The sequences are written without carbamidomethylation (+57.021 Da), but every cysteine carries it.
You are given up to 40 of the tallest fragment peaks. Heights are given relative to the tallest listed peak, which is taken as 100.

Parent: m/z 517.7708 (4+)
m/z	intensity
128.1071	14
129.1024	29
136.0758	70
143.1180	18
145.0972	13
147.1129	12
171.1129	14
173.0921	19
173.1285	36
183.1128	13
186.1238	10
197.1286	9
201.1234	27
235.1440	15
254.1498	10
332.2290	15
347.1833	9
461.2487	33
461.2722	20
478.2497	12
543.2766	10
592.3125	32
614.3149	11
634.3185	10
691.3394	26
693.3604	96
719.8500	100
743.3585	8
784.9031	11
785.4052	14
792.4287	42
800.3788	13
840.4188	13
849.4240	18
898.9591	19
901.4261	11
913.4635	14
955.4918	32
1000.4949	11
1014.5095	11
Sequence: VTAVEAKEDGIYVTMEGKK
Probability correct: 0.99
PTMs: none; Chemical formula: C90H150N22O31S; Calculated mass: 2067.0558 Da; Intensity explained: 68%; Bond coverage: 12 of 18; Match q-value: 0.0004; Taxon: Escherichia coli; Observed mass: 2067.054 Da; Order not shown by the fragments: V1-T2, A6-G10, G17-K18
Explained peaks:
128.1071	14	n/a
129.1024	29	y1-H2O
136.0758	70	immonium Y
143.1180	18	internal-AV-CO
145.0972	13	internal-TA-CO
147.1129	12	y1
171.1129	14	internal-AV
173.0921	19	internal-TA
173.1285	36	a2
183.1128	13	b2-H2O
186.1238	10	internal-GK
197.1286	9	n/a
201.1234	27	b2
235.1440	15	n/a
254.1498	10	b3-H2O
332.2290	15	y3
347.1833	9	y6 2+
461.2487	33	n/a
461.2722	20	y4
478.2497	12	y8 2+
543.2766	10	n/a
592.3125	32	y5
614.3149	11	n/a
634.3185	10	n/a
691.3394	26	n/a
693.3604	96	y6
719.8500	100	n/a
743.3585	8	n/a
784.9031	11	y14 2+
785.4052	14	y14 2+ iso1
792.4287	42	y7
800.3788	13	n/a
840.4188	13	y15-H2O 2+
849.4240	18	y15 2+
898.9591	19	y16 2+
901.4261	11	n/a
913.4635	14	n/a
955.4918	32	y8
1000.4949	11	b10
1014.5095	11	n/a

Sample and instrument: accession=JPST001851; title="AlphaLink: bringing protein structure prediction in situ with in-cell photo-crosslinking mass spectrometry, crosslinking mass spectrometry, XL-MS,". The origin of the sample is Escherichia coli. Escherichia coli K12 cells were grown with the photo-reactive amino acid photo-leucine and UV crosslinked in vivo; the membrane fraction was digested and crosslinked peptides enriched by strong cation exchange and size-exclusion chromatography. The crosslinks serve as distance restraints for AlphaLink, a modified AlphaFold2 that integrates experimental contacts into structure prediction. The sample: run type: fraction series; strain: K12; material: cells; treatment: photo-leucine labelling and in-cell UV crosslinking; dose: 0.75 mM photo-leucine; time: 22 h growth; medium: M9 minimal medium with 0.2% glucose; extract: membrane fraction, crosslinked peptides enriched by SCX and SEC; fraction: SCX20_SEC10. Digestion of the proteins employed trypsin. MS used: Orbitrap Fusion Lumos.